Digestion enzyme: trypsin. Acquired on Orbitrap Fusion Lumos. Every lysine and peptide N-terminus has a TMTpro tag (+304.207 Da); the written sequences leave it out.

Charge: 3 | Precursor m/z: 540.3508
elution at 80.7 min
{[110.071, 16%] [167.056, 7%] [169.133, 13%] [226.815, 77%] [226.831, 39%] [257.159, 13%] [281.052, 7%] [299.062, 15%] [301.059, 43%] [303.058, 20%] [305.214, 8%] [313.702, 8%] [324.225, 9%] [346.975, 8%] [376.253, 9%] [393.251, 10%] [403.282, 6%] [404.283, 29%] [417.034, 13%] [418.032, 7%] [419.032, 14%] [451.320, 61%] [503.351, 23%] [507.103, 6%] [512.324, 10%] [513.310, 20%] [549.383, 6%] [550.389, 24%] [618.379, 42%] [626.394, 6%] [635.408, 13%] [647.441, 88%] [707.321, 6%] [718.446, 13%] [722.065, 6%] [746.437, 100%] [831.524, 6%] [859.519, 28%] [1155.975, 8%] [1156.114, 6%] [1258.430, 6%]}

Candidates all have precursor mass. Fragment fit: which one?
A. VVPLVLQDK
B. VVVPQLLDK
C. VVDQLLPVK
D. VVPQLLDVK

Option C, VVDQLLPVK. Count the b and y ions that match: 3 for A, 3 for B, 9 for C and 4 for D.

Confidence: very high
Assignments: 305.214 = tag ion, 324.225 = y3++, 404.283 = b1, 451.320 = y1, 503.351 = b2, 550.389 = y2, 618.379 = b3, 647.441 = y3, 718.446 = a4, 746.437 = b4, 831.524 = a5, 859.519 = b5